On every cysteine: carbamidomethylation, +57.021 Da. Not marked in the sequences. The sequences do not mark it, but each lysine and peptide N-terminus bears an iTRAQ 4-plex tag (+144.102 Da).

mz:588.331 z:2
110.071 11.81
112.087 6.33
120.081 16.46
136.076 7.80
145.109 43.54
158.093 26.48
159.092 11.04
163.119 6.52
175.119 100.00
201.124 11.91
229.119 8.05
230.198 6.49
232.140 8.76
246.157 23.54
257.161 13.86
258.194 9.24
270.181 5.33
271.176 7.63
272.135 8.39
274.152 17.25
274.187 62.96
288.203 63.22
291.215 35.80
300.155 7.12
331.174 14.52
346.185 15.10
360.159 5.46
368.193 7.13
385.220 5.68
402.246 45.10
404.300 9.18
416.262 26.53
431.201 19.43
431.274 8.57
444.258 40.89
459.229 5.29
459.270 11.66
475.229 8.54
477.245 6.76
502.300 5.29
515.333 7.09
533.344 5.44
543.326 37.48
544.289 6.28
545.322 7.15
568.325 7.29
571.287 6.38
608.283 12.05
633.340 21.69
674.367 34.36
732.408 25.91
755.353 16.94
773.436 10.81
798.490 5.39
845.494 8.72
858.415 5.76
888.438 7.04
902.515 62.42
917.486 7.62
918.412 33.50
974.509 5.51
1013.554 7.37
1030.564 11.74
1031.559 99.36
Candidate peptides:
1) EGLVMVEVR | 99%
Modifications: only the fixed ones | From protein: Staphylococcal nuclease domain-containing protein 1 (Snd1, Q78PY7) | Location: 858-866 | Order not shown by the fragments: none
Explained peaks:
110.071 11.81 (?)
112.087 6.33 (imm. R-NH3)
120.081 16.46 (?)
136.076 7.80 (?)
145.109 43.54 (cleaved tag)
158.093 26.48 (y1-NH3)
159.092 11.04 (?)
163.119 6.52 (?)
175.119 100.00 (y1)
201.124 11.91 (internal VE-CO)
229.119 8.05 (internal VE)
230.198 6.49 (?)
232.140 8.76 (?)
246.157 23.54 (a1)
257.161 13.86 (y2-NH3)
258.194 9.24 (?)
270.181 5.33 (internal GLV)
271.176 7.63 (?)
272.135 8.39 (?)
274.152 17.25 (b1)
274.187 62.96 (y2)
288.203 63.22 (?)
291.215 35.80 (?)
300.155 7.12 (?)
331.174 14.52 (b2)
346.185 15.10 (?)
360.159 5.46 (internal MVE)
368.193 7.13 (?)
385.220 5.68 (y3-H2O)
402.246 45.10 (?)
404.300 9.18 (?)
416.262 26.53 (a3)
431.201 19.43 (?)
431.274 8.57 (?)
444.258 40.89 (b3)
459.229 5.29 (internal VMVE)
459.270 11.66 (?)
475.229 8.54 (?)
477.245 6.76 (?)
502.300 5.29 (y4)
515.333 7.09 (a4)
533.344 5.44 (?)
543.326 37.48 (b4)
544.289 6.28 (?)
545.322 7.15 (?)
568.325 7.29 (?)
571.287 6.38 (?)
608.283 12.05 (?)
633.340 21.69 (y5)
674.367 34.36 (b5)
732.408 25.91 (y6)
755.353 16.94 (?)
773.436 10.81 (b6)
798.490 5.39 (?)
845.494 8.72 (y7)
858.415 5.76 (?)
888.438 7.04 (?)
902.515 62.42 (y8)
917.486 7.62 (?)
918.412 33.50 (?)
974.509 5.51 (?)
1013.554 7.37 (?)
1030.564 11.74 (?)
1031.559 99.36 (?)

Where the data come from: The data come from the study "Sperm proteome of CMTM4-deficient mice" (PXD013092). Taxonomy: Mus musculus. Experimental condition: material: sperm; itraq mix: Cmtm4 knockout and wild type. Cleaved with trypsin. Measured on Q Exactive.